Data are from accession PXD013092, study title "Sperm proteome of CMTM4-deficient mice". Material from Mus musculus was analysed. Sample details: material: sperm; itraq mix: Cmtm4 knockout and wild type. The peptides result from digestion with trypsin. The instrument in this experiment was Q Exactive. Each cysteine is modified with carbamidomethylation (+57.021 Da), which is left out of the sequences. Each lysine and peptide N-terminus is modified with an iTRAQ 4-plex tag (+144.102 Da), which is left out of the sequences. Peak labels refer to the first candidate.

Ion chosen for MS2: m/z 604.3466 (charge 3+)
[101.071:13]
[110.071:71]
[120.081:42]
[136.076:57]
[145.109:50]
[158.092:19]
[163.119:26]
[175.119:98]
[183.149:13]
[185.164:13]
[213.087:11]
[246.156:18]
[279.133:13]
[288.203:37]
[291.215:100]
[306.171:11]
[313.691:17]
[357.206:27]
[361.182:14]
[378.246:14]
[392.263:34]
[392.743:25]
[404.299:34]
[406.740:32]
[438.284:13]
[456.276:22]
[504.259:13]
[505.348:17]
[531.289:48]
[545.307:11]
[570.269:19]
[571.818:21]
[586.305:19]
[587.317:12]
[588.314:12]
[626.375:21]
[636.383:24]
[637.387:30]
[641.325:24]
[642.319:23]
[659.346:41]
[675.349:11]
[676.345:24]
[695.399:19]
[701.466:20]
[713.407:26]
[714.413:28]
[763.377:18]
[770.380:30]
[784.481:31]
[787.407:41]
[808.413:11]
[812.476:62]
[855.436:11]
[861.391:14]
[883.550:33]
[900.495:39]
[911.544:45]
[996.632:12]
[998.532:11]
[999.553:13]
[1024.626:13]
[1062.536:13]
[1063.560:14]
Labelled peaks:
* 175.12 = y1
* 361.18 = y3
* 531.29 = y5
* 659.35 = y6
* 787.41 = y7
* 900.50 = y8
* 999.55 = y9
* 626.38 = b4
* 313.69 = b4 2+
* 713.41 = b5
* 357.21 = b5 2+
* 812.48 = b6
* 406.74 = b6 2+
* 911.54 = b7
* 456.28 = b7 2+
* 1024.63 = b8
* 158.09 = y1-NH3
* 642.32 = y6-NH3
* 770.38 = y7-NH3
* 695.40 = b5-H2O
* 784.48 = a6
* 883.55 = a7
* 996.63 = a8
* 101.07 = imm. Q
* 145.11 = tag ion
Suggested sequence: RPLDSVVLQQGLADR (confident)
Calculated monoisotopic mass: 1810.0183 Da; Precursor mass error: -0.2 ppm; Share of listed intensity explained: 46%; Cleavages seen: 9 of 14; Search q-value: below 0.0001; Organism: Mus musculus; Precursor neutral mass: 1810.018 Da